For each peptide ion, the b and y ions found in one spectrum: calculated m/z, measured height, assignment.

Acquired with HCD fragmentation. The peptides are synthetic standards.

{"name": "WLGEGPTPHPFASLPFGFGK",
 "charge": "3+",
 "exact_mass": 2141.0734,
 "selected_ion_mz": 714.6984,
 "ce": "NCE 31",
 "masses": [147.113,204.134,278.150,300.171,326.676,351.203,357.192,408.224,462.253,486.235,536.764,543.256,555.293,584.313,652.345,652.843,689.333,701.369,741.357,751.893,765.429,794.401,800.420,828.930,852.461,893.452,896.446,921.962,923.499,969.981,975.468,978.504,998.491,1070.567,1167.620,1304.679,1401.731,1502.779],
 "heights": [145,589,7,515,33,308,145,476,42,47,5,13,112,115,999,52,5,182,5,17,78,7,90,463,102,96,6,972,123,25,24,247,7,67,527,74,90,10],
 "label": ["y1","y2","y5^2","b2","y6^2","y3","b3","y4","y9^2","b4","b10^2","b5","y5","y11^2","y6","y12^2","b13^2","y13^2","b7","y14^2","y7","b15^2","y15^2","y16^2","y8","y17^2","b17^2","y18^2","y9","b18^2","b9","y19^2","b19^2","y10","y11","y12","y13","y14"]}

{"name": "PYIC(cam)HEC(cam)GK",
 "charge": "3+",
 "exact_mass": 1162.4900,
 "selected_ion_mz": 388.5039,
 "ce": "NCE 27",
 "masses": [147.113,204.134,261.123,315.637,336.152,364.165,374.207,395.652,400.673,452.194,480.689,493.208,509.199,533.726,534.238,630.266,671.297,790.297,800.340,903.381],
 "heights": [119,160,245,134,73,333,64,609,83,586,45,336,31,999,739,473,42,814,19,95],
 "label": ["y1","y2","b2","y5^2","b5^2","y3","b3","y6^2","b6^2","y7^2","b7^2","y4","b8^2","y8^2","b4","y5","b5","y6","b6","y7"]}

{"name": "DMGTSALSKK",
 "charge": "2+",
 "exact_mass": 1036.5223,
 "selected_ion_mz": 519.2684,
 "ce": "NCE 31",
 "masses": [147.113,247.075,275.208,304.096,362.240,367.724,396.235,405.144,461.755,475.324,546.361,563.213,633.393,676.297,734.441,791.462,922.503],
 "heights": [55,230,49,100,94,10,179,40,223,79,76,7,268,8,172,999,8],
 "label": ["y1","b2","y2","b3","y3","y7^2","y8^2","b4","y9^2","y4","y5","b6","y6","b7","y7","y8","y9"]}

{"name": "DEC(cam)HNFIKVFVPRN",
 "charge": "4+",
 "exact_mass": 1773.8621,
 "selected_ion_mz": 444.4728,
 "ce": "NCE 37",
 "masses": [133.061,193.611,243.145,245.077,289.162,386.215,405.107,430.261,485.283,542.166,572.266,617.359,632.352,656.209,731.420,803.278,859.515,916.362],
 "heights": [82,91,13,43,64,999,10,26,120,45,27,29,257,62,124,107,44,79],
 "label": ["y1","y3^2","y4^2","b2","y2","y3","b3","y7^2","y4","b4","b9^2","y10^2","y5","b5","y6","b6","y7","b7"]}

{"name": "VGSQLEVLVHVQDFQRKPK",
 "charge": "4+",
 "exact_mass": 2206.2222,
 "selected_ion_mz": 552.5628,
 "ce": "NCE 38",
 "masses": [147.113,157.097,244.129,244.166,402.248,428.239,573.325,641.854,691.389,747.931,797.465,803.489,861.986,918.516,918.528,1046.574,1145.643,1282.702],
 "heights": [914,375,133,329,272,157,374,999,823,739,748,453,867,863,863,433,460,240],
 "label": ["y1","b2","b3","y2","y6^2","y10^3","y9^2","y10^2","y11^2","y12^2","y13^2","y6","y14^2","y7","y15^2","y8","y9","y10"]}

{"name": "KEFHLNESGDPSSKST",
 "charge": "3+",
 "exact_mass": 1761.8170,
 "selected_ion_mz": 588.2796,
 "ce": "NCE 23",
 "masses": [120.066,207.098,271.640,303.658,328.182,335.193,361.172,385.203,405.213,422.225,449.725,493.241,509.257,521.751,542.272,554.741,579.265,606.309,611.283,627.791,655.356,671.307,679.813,714.823,721.336,753.347,769.399,778.358,778.871,817.868,822.387,865.390,898.442,994.432,1042.495,1108.475,1157.522],
 "heights": [40,73,12,327,35,20,29,96,21,20,174,205,43,58,80,35,999,583,29,31,67,42,16,79,46,35,31,113,126,96,45,90,27,34,18,24,59],
 "label": ["y1","y2","b4^2","y6^2","b5^2","y3","y7^2","b6^2","b3","y4","b7^2","b8^2","y5","b9^2","b4","y11^2","b10^2","y6","y12^2","b11^2","b5","b12^2","y13^2","b13^2","y7","y14^2","b6","y8","b14^2","y15^2","b15^2","y9","b7","y10","b9","y11","b10"]}

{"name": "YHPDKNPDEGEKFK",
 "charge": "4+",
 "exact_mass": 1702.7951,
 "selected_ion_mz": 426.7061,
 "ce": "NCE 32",
 "masses": [147.113,211.642,294.181,301.130,304.674,317.159,321.156,355.173,369.195,378.177,398.182,422.276,426.704,426.709,468.565,475.235,484.217,513.209,514.251,532.256,551.319,596.304,608.340,641.304,653.817,702.344,737.383,755.347,852.400,852.410,949.463,1063.505],
 "heights": [159,6,186,999,76,104,7,5,42,15,8,96,59,59,179,398,8,41,16,25,32,42,210,48,60,19,167,8,170,170,119,26],
 "label": ["y1","y3^2","y2","b2","y5^2","y8^3","b5^2","y9^3","y6^2","b6^2","b3","y3","b7^2","y7^2","y12^3","y8^2","b8^2","b4","y13^3","y9^2","y4","y10^2","y5","b5","y11^2","y12^2","y6","b6","b7","y7","y8","y9"]}

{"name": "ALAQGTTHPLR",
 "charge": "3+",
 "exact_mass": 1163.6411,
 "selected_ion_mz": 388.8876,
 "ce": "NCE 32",
 "masses": [175.119,185.128,193.132,261.661,288.203,312.185,362.709,385.256,391.219,490.767,522.315,623.362,724.410,781.432,909.490],
 "heights": [374,376,37,111,66,75,89,999,148,56,271,205,169,734,24],
 "label": ["y1","b2","y3^2","y4^2","y2","y5^2","y6^2","y3","y7^2","y9^2","y4","y5","y6","y7","y8"]}